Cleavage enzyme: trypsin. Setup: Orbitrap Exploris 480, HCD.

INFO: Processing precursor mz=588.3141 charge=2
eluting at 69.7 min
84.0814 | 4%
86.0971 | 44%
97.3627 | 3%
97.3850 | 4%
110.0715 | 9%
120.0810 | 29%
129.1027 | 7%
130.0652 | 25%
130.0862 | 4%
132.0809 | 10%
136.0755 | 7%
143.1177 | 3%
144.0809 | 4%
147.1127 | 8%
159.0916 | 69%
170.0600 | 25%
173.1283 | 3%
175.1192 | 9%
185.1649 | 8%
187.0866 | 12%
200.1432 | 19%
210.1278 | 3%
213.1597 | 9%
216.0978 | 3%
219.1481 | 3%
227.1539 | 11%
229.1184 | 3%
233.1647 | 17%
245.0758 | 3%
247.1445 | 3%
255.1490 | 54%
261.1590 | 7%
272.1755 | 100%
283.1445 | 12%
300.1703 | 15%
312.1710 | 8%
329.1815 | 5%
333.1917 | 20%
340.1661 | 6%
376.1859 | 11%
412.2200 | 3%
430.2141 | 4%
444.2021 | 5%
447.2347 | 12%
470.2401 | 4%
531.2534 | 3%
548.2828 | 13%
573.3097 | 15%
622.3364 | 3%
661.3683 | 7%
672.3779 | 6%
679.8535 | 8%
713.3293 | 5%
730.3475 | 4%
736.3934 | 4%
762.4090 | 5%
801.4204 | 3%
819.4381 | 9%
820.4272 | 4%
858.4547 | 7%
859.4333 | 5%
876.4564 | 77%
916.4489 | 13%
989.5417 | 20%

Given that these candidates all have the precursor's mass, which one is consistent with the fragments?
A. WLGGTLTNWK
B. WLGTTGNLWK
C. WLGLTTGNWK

Selected: A, WLGGTLTNWK. b and y ions matched in the spectrum: 10 for A, 7 for B and 8 for C.

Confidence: 0.99
Labelled peaks: 84.0814 = immonium K-NH3; 86.0971 = immonium L/I; 129.1027 = y1-H2O; 130.0862 = y1-NH3; 147.1127 = y1; 159.0916 = immonium W; 216.0978 = TN internal; 272.1755 = a2; 300.1703 = b2; 329.1815 = LTN internal; 333.1917 = y2; 447.2347 = y3; 531.2534 = y4-NH3; 548.2828 = y4; 661.3683 = y5; 762.4090 = y6; 801.4204 = y7-H2O; 819.4381 = y7; 859.4333 = y8-NH3; 876.4564 = y8; 989.5417 = y9